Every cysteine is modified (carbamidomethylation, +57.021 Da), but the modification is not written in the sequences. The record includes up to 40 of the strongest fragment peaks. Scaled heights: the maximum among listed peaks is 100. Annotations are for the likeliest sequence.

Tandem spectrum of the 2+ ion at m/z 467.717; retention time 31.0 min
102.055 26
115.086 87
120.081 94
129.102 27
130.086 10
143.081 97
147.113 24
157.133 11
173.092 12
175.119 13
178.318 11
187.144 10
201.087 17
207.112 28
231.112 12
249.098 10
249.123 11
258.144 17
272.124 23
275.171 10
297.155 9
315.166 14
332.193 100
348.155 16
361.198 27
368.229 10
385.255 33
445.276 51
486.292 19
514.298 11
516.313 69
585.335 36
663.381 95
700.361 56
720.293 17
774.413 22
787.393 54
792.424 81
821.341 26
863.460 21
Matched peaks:
* 175.119 = y1 +R
* 361.198 = y2 +W
* 720.293 = y5 +EDD
* 821.341 = y6 +T
* 187.144 = a2
* 102.055 = immonium E
Peptide candidates:
- ITEDDWR, fairly high
Modified residues: none
Calculated mass: 933.4192 Da
Matched intensity: 9%
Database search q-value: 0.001
Order not shown by the fragments: E3-D5
Probable co-eluting peptide: AAEFAIGQK/2 at m/z 467.75, with b2 143.081, y1 147.113, b3 272.124, y2 275.171, y3 332.193, y4 445.276, y5 516.313, y6 663.381, y7 792.424, y8 863.460

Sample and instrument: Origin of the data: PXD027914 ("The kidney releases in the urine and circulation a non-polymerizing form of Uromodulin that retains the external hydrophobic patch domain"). The digest was prepared with trypsin. MS/MS fragmentation: HCD.